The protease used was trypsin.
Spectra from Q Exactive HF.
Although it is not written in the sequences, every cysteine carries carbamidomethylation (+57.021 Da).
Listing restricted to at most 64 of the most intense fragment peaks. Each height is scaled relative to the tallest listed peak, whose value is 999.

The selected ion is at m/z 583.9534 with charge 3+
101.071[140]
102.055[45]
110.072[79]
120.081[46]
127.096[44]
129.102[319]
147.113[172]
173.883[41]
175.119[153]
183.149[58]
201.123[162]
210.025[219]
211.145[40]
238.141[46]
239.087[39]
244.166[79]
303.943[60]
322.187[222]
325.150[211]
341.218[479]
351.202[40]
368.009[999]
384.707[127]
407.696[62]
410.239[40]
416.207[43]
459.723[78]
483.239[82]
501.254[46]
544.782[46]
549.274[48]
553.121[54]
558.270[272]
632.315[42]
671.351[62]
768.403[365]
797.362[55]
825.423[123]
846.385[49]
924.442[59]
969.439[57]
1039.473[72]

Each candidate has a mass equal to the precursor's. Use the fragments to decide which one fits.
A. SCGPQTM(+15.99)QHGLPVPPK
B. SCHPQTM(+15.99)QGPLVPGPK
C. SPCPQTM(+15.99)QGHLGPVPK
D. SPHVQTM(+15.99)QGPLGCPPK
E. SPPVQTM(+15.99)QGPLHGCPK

Select D (SPHVQTM(+15.99)QGPLGCPPK). For the b and y ions, the match counts are 3 for A, 2 for B, 2 for C, 11 for D and 3 for E.

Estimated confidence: high, 99%
Explained peaks: 101.071 is immonium Q, 110.072 is immonium H, 129.102 is y(1)-18, 147.113 is y(1), 244.166 is y(2), 341.218 is y(3), 384.707 is y(7)^2+, 483.239 is y(4)-18, 501.254 is y(4), 549.274 is b(5), 558.270 is y(5), 632.315 is b(6)-18, 671.351 is y(6), 768.403 is y(7), 797.362 is b(7), 825.423 is y(8)